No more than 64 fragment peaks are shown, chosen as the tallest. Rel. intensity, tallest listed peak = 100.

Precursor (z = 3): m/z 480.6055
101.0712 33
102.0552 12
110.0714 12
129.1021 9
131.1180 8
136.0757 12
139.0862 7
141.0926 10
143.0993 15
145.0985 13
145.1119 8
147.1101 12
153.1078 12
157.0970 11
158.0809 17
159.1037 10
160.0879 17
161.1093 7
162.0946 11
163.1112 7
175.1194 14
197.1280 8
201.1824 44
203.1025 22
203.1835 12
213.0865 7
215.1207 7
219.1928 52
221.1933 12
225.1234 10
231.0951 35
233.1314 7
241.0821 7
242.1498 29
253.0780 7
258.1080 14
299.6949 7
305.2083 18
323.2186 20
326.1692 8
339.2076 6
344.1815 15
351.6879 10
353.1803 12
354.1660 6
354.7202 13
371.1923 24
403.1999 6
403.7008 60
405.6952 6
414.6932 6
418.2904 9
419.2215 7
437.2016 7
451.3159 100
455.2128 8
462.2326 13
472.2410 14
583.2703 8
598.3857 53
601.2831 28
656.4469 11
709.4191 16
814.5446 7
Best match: TELQELQFK(itraq8) - confident
Mods: an iTRAQ 8-plex tag on K9
Theoretical neutral mass: 1438.7974 Da
Precursor error: -1.9 ppm
Intensity explained: 39%
Cleavages seen: 6 of 8
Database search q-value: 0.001
Protein: Synaptosomal-associated protein (C7M84_013203, A0A423SWU4)
Species: Penaeus vannamei
Measured neutral mass: 1438.795 Da
Peak labels:
101.0712 33 immonium Q
102.0552 12 immonium E
110.0714 12 none
129.1021 9 none
131.1180 8 none
136.0757 12 none
139.0862 7 none
141.0926 10 none
143.0993 15 none
145.0985 13 none
145.1119 8 none
147.1101 12 none
153.1078 12 none
157.0970 11 none
158.0809 17 none
159.1037 10 none
160.0879 17 none
161.1093 7 none
162.0946 11 none
163.1112 7 none
175.1194 14 none
197.1280 8 none
201.1824 44 none
203.1025 22 a2
203.1835 12 none
213.0865 7 b2-18
215.1207 7 none
219.1928 52 none
221.1933 12 none
225.1234 10 none
231.0951 35 b2
233.1314 7 none
241.0821 7 none
242.1498 29 none
253.0780 7 none
258.1080 14 none
299.6949 7 y2(2+)
305.2083 18 none
323.2186 20 none
326.1692 8 b3-18
339.2076 6 none
344.1815 15 b3
351.6879 10 none
353.1803 12 internal ELQ-18
354.1660 6 none
354.7202 13 none
371.1923 24 internal ELQ
403.1999 6 none
403.7008 60 none
405.6952 6 none
414.6932 6 none
418.2904 9 none
419.2215 7 none
437.2016 7 none
451.3159 100 y1
455.2128 8 b4-17
462.2326 13 none
472.2410 14 b4
583.2703 8 b5-18
598.3857 53 y2
601.2831 28 b5
656.4469 11 none
709.4191 16 y3-17
814.5446 7 none

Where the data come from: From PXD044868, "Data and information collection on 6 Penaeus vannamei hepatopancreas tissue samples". Sample origin: Penaeus vannamei. Conditions of this sample: material: hepatopancreas; treatment: white spot syndrome virus infection; time: 12 h post infection. Digestion of the proteins employed trypsin. Mass spectrometer used: Q Exactive HF.